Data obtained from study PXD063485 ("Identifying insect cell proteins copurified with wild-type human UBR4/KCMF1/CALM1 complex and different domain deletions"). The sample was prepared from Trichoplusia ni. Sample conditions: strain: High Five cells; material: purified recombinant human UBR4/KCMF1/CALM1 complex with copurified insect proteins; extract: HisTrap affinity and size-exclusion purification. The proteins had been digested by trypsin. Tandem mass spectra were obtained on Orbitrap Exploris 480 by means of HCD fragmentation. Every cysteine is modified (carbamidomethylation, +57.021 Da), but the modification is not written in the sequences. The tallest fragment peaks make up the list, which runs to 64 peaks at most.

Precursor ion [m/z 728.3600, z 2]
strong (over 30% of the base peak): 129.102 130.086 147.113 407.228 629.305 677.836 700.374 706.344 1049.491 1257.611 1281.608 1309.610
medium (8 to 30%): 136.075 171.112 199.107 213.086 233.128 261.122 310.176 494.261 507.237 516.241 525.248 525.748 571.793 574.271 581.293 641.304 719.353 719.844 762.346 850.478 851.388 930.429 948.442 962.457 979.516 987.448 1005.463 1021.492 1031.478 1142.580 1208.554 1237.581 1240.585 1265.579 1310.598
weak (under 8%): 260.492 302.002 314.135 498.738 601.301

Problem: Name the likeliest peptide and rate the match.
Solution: TPDYERISSPYK
Probability correct: 99%
Runners-up: none

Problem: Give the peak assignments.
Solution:
129.10: y1-18
130.09: y1-17
136.08: imm. Y
147.11: y1
171.11: a2
199.11: b2
213.09: int PD
233.13: int PY-28
261.12: int PY
310.18: y2
314.14: b3
407.23: y3
494.26: y4
516.24: b9-18(2+)
525.25: b9(2+)
571.79: y9(2+)
581.29: y5
629.31: y10(2+)
677.84: y11(2+)
719.35: prec-18(2+)
719.84: prec-17(2+)
762.35: b6
850.48: y7
962.46: b8
979.52: y8
1021.49: a9
1031.48: b9-18
1049.49: b9
1142.58: y9
1240.59: y10-17
1257.61: y10
1281.61: a11
1309.61: b11